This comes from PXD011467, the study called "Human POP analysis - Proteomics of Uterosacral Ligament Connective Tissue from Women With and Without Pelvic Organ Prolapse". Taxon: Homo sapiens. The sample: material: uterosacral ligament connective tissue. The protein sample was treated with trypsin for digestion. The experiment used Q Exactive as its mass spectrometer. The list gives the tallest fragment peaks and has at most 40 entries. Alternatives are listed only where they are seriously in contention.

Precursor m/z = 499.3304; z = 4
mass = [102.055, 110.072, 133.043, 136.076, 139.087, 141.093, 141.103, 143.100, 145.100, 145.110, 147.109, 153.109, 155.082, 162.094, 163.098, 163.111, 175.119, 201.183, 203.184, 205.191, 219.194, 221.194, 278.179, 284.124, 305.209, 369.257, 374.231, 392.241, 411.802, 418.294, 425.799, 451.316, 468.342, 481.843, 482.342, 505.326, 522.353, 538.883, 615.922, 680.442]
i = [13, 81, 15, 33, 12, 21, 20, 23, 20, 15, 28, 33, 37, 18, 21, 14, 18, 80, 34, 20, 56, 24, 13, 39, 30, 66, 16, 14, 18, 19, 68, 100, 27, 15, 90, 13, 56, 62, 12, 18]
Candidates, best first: {"(+304.21)-K(+304.21)ILLLEAGPK(+304.21)": "probable"}
Mods: an iTRAQ 8-plex tag on the N-terminus, an iTRAQ 8-plex tag on K1 and an iTRAQ 8-plex tag on K10; Calculated mass: 1993.3068 Da; Mass error: -7.1 ppm; Explained intensity: 33%; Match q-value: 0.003; Protein: Ubiquinone biosynthesis monooxygenase COQ6, mitochondrial (COQ6, Q9Y2Z9); Protein positions: 64-73; Organism: Homo sapiens; Observed mass: 1993.292 Da; Order not shown by the fragments: L5-P9
What each peak is: 102.055 = Imm-E | 305.209 = whole tag | 369.257 = b1++ | 425.799 = b2++ | 451.316 = y1 | 482.342 = b3++ | 538.883 = b4++